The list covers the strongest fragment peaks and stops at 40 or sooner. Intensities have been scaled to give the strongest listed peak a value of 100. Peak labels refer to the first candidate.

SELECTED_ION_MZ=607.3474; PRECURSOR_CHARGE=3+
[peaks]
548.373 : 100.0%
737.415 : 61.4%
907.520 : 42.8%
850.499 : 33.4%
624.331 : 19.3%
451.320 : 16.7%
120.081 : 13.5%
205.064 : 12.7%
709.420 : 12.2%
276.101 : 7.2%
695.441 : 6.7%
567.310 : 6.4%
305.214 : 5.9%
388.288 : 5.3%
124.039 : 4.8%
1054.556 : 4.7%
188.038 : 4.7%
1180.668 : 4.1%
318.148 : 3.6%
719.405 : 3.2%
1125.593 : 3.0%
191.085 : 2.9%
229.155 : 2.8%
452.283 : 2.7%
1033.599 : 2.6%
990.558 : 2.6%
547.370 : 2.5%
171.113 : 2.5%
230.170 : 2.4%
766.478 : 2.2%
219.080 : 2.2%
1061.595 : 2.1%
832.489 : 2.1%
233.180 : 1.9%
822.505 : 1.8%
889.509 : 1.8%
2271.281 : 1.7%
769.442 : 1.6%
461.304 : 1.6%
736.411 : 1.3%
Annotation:
120.081: imm(F)
171.113: internal GI
191.085: internal M(+15.99)A-CO
205.064: internal GM(+15.99)
219.080: internal M(+15.99)A
276.101: internal GM(+15.99)A
305.214: cleaved tag
318.148: internal LGM(+15.99)
451.320: y1+
452.283: b1+
548.373: y2+
567.310: b2+
624.331: b3+
695.441: y3+
709.420: a4+
719.405: b4-H2O+
737.415: b4+
766.478: y4+
822.505: a5+
832.489: b5-H2O+
850.499: b5+
889.509: b6-H2O+
907.520: b6+
990.558: b7-CH4SO+
1054.556: b7+
1061.595: b8-CH4SO+
1125.593: b8+
Proposed peptide: (+304.21)-FDGILGM(+15.99)AFPK(+304.21)
Confidence: 99%
Modifications: a TMTpro tag on the N-terminus, oxidation on M7 and a TMTpro tag on K11
Formula: C73[13C]14H136N14[15N]4O21S
Calculated monoisotopic mass: 1819.0199 Da
Intensity explained: 91%
Backbone bonds with an ion: 10 of 10
From protein: Cathepsin D (CTSD, A0A9F2WB21)
Precursor neutral mass: 1819.020 Da
Order not shown by the fragments: none

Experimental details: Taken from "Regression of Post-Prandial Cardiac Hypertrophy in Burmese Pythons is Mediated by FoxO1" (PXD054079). The sample was prepared from Python bivittatus. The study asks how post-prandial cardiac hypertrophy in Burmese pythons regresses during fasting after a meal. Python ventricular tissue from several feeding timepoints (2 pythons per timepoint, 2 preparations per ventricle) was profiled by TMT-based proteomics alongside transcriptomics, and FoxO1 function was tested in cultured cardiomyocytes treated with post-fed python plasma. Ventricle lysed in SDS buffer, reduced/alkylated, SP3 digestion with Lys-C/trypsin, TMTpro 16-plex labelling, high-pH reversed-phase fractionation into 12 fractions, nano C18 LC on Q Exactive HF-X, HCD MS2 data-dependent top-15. Sample conditions: material: heart ventricle tissue; mixed: pooled feeding timepoints (TMT multiplex). The digestion used trypsin. Mass spectrometer: Q Exactive HF-X. Note that fragments of known charge are reported as if singly charged.